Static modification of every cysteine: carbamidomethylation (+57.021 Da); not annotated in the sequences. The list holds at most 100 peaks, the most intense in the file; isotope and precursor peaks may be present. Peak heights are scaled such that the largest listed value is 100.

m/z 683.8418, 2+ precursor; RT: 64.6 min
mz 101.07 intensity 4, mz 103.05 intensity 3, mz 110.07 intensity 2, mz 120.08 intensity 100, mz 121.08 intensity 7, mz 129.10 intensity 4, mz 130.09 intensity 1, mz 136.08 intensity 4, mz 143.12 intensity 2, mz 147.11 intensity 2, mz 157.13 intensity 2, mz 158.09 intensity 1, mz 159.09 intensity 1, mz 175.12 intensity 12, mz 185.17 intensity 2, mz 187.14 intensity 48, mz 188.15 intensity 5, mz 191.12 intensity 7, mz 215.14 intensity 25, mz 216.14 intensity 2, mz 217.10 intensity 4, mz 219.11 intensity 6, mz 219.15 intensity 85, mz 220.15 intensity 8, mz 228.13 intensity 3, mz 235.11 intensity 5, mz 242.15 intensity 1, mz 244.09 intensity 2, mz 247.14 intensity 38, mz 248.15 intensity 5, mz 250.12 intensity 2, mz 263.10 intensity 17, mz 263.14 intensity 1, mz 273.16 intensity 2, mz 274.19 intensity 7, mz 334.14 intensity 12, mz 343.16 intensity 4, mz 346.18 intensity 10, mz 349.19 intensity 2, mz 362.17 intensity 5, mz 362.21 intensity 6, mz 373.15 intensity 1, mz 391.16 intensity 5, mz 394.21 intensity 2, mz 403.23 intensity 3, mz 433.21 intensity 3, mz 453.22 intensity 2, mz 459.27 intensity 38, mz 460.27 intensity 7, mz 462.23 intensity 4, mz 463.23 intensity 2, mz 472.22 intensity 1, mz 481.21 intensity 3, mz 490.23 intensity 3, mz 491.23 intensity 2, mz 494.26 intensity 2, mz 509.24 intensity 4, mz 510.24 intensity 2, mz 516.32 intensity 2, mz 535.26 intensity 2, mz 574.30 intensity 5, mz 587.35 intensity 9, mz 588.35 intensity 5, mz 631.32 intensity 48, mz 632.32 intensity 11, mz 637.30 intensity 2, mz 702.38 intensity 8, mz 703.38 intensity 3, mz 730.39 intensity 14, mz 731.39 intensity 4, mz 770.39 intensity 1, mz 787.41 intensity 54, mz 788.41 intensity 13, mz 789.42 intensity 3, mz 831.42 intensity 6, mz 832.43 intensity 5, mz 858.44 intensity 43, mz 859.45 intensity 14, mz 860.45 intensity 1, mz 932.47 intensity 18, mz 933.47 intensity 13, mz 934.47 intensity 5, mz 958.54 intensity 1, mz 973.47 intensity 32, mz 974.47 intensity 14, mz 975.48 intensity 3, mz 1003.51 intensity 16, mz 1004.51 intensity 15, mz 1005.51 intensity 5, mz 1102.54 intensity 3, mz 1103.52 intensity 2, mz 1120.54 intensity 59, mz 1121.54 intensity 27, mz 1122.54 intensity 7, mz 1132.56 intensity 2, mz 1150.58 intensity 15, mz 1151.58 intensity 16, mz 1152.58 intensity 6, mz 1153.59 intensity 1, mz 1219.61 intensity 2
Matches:
#1 FVFDAGVGDIGNR (99%)
PTMs: none
Formula: C61H91N17O19
Intensity explained: 69%
Cleavages seen: 11 of 12
From protein: L-2-hydroxyglutarate dehydrogenase, mitochondrial (L2HGDH, Q9H9P8)
Location: 419-431
What each peak is:
120.08,immonium F
121.08,immonium F isotope
158.09,y1-NH3
175.12,y1
219.15,a2
220.15,a2 isotope
228.13,int. AGV
235.11,int. FD-CO
244.09,int. DAG
247.14,b2
248.15,b2 isotope
263.10,int. FD
334.14,int. FDA
343.16,int. DAGV
346.18,y3
362.17,int. VFD
391.16,int. FDAG
394.21,b3
433.21,int. VFDA
459.27,y4
460.27,y4 isotope
509.24,b4
510.24,b4 isotope
574.30,y5
631.32,y6
632.32,y6 isotope
637.30,b6
730.39,y7
731.39,y7 isotope
770.39,y8-NH3
787.41,y8
788.41,y8 isotope
789.42,y8 2nd isotope
858.44,y9
859.45,y9 isotope
860.45,y9 2nd isotope
973.47,y10
974.47,y10 isotope
975.48,y10 2nd isotope
1102.54,y11-H2O
1120.54,y11
1121.54,y11 isotope
1122.54,y11 2nd isotope
1219.61,y12

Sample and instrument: The specimen is from Homo sapiens. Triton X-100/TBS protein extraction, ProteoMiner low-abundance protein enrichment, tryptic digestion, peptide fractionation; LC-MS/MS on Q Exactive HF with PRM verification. Experimental condition: material: kidney tissue; method: LC-MS/MS, Q Exactive HF. Fragmentation was done with HCD.